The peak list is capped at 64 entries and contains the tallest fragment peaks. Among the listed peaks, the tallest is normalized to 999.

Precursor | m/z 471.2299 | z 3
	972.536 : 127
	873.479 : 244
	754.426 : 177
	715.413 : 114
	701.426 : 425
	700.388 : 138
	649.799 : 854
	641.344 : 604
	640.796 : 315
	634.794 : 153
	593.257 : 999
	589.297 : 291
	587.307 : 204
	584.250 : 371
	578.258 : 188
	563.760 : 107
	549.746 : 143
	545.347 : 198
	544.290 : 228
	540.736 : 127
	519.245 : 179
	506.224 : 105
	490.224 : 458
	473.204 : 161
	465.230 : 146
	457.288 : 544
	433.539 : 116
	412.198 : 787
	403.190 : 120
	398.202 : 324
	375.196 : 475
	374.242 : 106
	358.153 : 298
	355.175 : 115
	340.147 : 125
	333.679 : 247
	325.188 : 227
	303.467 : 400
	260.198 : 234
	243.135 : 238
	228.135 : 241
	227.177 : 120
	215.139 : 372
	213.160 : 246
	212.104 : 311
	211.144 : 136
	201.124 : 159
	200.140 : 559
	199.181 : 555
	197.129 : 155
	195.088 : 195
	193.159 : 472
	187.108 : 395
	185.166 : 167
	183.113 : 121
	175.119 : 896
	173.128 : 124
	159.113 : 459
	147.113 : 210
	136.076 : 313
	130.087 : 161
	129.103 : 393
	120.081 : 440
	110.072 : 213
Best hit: ILSSVGVEVDAER and a calcium ion in place of two protons (+37.947 Da), position not fixed by the fragments (strong)
Precursor neutral mass: 1410.668 Da
Identified fragments: y1 +R 175.119, y3 +AE 375.196, y4 +D 490.224, y5 +V 589.297, y9++ 506.224, y10++ +S 549.746, y11++ +S 593.257, y12++ +L 649.799, b2 +IL 227.177, y4-NH3 473.204, y10-H2O++ 540.736, y11-H2O++ 584.250, y12-H2O++ 640.796, a2 199.181, parent-H2O+++ 465.230

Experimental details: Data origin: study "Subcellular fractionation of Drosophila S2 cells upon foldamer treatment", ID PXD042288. organism=Drosophila melanogaster. Sample details: material: cultured cells; medium: Schneider's Drosophila medium; time: 48 h. The protein sample was treated with trypsin for digestion. How were the spectra acquired? On Q Exactive HF, using HCD.